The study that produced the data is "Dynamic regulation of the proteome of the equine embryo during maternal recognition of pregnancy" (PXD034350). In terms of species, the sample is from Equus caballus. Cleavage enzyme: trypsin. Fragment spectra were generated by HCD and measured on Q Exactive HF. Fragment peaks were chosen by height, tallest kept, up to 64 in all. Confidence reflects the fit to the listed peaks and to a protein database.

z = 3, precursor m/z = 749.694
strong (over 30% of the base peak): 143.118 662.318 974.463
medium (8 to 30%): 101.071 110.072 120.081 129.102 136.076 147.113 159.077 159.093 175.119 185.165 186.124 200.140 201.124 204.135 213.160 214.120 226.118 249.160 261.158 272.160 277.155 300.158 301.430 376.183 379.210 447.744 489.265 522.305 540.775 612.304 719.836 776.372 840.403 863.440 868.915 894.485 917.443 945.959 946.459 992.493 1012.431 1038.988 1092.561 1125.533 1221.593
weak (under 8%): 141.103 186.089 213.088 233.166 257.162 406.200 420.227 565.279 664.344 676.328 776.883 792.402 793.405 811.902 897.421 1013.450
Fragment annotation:
* 175.12 = y1 +R
* 522.31 = y4 +LFS
* 894.49 = y7 +TRD
* 447.74 = y7++
* 540.78 = y9++ +AD
* 662.32 = y12++ +GAD
* 719.84 = y13++ +D
* 776.37 = y14++ +L
* 811.90 = y15++ +A
* 840.40 = y16++ +G
* 868.92 = y17++ +G
* 917.44 = y18++ +P
* 945.96 = y19++ +G
* 974.46 = y20++ +G
* 1038.99 = y21++ +E
* 300.16 = b2 +[Carbamidomethyl]-LE
* 992.49 = y8-NH3
* 143.12 = a1
* 272.16 = a2
* 186.09 = GGA internal
* 120.08 = F immonium
* 946.46 = y19++ iso1
First choice: [Carbamidomethyl]-LEGGPGGALDGADADTRDLFSR (likely, 75%) or LE[Carbamidomethyl]GGPGGALDGADADTRDLFSR (unlikely, 10%)
Localization is not certain.
Protein match: Estradiol 17-beta-dehydrogenase (HSD17B1, A0A5K1UDC8)
Protein positions: 197-218